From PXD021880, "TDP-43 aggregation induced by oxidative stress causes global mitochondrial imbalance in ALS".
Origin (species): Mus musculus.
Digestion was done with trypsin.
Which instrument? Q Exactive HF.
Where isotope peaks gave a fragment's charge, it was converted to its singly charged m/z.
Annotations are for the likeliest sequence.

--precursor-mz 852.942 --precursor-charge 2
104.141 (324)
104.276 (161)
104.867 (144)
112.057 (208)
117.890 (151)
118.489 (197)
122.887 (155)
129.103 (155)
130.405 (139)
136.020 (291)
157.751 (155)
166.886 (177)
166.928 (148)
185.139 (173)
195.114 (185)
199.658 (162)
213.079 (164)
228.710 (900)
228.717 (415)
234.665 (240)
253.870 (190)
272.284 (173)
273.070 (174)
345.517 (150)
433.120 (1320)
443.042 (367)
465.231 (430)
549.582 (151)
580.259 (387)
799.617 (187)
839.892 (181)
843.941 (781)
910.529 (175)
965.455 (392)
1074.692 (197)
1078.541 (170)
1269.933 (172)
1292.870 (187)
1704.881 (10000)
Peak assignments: 465.231 -> y5 | 580.259 -> y6 | 965.455 -> y10 | 1078.541 -> y11 | 129.103 -> y1-H2O | 843.941 -> parent-H2O++ | 1704.881 -> parent
ID: KLQEQLGKAEDGSSSK, 0.90
Elemental formula: C70H121N21O28
Calculated mass: 1703.8690 Da
Cleavages seen: 4 of 15
Neutral mass: 1703.869 Da
Order not shown by the fragments: K1-Q5, G7-E10, G12-K16